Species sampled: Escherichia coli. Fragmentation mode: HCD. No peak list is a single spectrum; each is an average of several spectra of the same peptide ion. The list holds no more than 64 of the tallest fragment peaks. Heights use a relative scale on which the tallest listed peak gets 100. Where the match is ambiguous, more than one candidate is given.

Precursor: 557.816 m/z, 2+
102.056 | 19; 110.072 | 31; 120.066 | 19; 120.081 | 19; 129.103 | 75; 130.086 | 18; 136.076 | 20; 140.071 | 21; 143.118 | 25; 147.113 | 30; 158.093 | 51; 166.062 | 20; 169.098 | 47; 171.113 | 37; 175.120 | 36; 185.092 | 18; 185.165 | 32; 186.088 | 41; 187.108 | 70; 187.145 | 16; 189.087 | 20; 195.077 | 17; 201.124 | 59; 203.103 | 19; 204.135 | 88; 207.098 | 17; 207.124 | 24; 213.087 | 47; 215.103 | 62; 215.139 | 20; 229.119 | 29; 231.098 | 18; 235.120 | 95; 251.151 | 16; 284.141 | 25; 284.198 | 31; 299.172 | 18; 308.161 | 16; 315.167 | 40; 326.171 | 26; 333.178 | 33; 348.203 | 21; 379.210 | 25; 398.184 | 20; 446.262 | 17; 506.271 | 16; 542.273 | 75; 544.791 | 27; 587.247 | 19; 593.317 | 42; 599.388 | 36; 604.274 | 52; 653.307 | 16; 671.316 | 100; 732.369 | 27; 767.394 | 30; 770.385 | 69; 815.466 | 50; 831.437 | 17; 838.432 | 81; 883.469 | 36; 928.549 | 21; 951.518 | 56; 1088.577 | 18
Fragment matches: y1 +T = 120.066, y2 +S = 207.098, y5 +PWN = 604.274, y6 +K = 732.369, y7 +V = 831.437, b2 +LG = 171.113, b3 +I = 284.198, y1-18 = 102.056, y2-18 = 189.087, y5-17 = 587.247, b8-17^2 = 446.262, a2 = 143.118
Peptide candidates:
1) LGIVKPWNST (90%)
Modifications: none
Taxon: Escherichia coli
Residues whose order the peaks leave open: L1-G2, P6-N8